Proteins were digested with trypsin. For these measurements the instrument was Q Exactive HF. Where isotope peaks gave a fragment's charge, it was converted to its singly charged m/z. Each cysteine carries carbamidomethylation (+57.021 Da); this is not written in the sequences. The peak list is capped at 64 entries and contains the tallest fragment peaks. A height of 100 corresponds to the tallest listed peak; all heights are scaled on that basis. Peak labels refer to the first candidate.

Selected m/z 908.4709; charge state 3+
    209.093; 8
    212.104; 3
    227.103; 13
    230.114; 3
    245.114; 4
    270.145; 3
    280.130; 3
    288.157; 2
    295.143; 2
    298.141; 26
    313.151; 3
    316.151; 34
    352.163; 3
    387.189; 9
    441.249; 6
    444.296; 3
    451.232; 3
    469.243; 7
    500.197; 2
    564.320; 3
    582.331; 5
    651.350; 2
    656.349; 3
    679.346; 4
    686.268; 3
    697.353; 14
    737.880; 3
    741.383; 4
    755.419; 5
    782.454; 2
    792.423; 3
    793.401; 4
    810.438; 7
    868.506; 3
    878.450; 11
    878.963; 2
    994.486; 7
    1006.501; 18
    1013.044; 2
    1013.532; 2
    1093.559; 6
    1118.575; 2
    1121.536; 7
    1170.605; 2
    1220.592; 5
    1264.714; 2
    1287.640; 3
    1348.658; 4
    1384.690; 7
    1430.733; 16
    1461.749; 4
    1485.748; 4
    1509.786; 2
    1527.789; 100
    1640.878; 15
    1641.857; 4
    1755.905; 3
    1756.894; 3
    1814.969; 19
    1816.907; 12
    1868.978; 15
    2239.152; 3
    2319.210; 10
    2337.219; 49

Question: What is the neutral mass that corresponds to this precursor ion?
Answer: Take the m/z, subtract 1.00728, multiply what remains by 3, and you get 2722.391 Da.

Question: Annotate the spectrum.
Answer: PGG internal at 212.104, b2-H2O at 227.103, b2 at 245.114, a3 at 288.157, b3-H2O at 298.141, PGGT internal at 313.151, b3 at 316.151, b4 at 387.189, y4 at 444.296, PGGTGV internal at 469.243, y5-NH3 at 564.320, y6 at 741.383, y7 at 878.450, y8 at 1006.501, y18++ at 1013.044, y9 at 1121.536, y10 at 1220.592, y12 at 1430.733, y13-H2O at 1509.786, y13 at 1527.789, y14 at 1640.878, y15 at 1755.905, y15 iso1 at 1756.894, y16 at 1868.978, y22-H2O at 2319.210, y22 at 2337.219

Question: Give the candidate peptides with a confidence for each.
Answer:
1. [Acetyl]-TTAAPGGTGVLDLPPLVDQHCHGVLR (very high)

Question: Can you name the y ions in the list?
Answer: y4, y6, y7, y8, y9, y10, y12, y13, y14, y15, y16, y18 and y22.

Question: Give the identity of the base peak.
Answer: It is y13 at m/z 1527.789: the last 13 residues (PPLVDQHCHGVLR), charge 1+.

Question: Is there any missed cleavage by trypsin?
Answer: None present.